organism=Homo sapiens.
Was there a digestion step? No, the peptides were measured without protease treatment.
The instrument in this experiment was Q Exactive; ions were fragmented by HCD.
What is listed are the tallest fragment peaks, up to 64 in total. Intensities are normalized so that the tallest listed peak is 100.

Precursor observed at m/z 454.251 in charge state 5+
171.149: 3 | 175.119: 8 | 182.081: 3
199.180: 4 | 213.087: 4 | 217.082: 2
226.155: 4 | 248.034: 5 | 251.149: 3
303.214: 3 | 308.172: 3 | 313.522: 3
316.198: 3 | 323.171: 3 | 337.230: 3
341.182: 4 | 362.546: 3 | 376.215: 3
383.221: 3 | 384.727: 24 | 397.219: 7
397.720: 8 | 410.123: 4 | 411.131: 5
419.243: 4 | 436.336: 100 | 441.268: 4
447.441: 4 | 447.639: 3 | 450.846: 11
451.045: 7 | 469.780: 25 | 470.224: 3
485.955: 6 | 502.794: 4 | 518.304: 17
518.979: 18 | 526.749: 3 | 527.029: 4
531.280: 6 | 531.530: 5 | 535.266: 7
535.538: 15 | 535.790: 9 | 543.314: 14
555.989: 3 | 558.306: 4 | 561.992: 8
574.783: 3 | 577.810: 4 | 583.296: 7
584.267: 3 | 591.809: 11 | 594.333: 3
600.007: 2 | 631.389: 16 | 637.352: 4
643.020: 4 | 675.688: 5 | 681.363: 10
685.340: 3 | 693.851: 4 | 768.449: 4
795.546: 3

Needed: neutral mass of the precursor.
Using (m/z − 1.00728) × 5, the mass is 2266.219 Da.

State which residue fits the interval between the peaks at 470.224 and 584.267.
Here the gap is 114.043, a match for asparagine (N) with its residue mass of 114.043.

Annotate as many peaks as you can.
m/z 175.12: y1 +R
m/z 303.21: y2 +K
m/z 518.30: y4 +SQ
m/z 631.39: y5 +L
m/z 316.20: y5^2
m/z 768.45: y6 +H
m/z 384.73: y6^2
m/z 441.27: y7^2 +L
m/z 469.78: y8^2 +G
m/z 313.52: y8^3
m/z 543.31: y9^2 +F
m/z 362.55: y9^3
m/z 485.96: y12^3 +RTL
m/z 518.98: y13^3 +V
m/z 561.99: y14^3 +E
m/z 600.01: y15^3 +N
m/z 643.02: y16^3 +E
m/z 681.36: y17^3 +D
m/z 226.16: b2 +KP
m/z 341.18: b3 +D
m/z 470.22: b4 +E
m/z 584.27: b5 +N
m/z 535.27: b9^2
m/z 591.81: b10^2 +L
m/z 693.85: b12^2 +FG
m/z 376.22: y6-NH3^2
m/z 323.17: b3-H2O
m/z 526.75: b9-NH3^2
m/z 583.30: b10-NH3^2
m/z 685.34: b12-NH3^2
m/z 450.85: prec-NH3^5
m/z 213.09: PD internal
m/z 251.15: LH internal
m/z 308.17: GLH internal
m/z 451.05: prec-NH3^5 isotope

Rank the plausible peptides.
1. KPDENEVRTLFGLHLSQKR 99%

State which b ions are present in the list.
b2, b3, b4, b5, b9, b10 and b12.

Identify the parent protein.
Bifunctional purine biosynthesis protein ATIC (ATIC, P31939), residues 372 to 390.

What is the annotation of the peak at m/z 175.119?
The peak at m/z 175.119 belongs to y1, i.e. the last residue (R), charge 1+.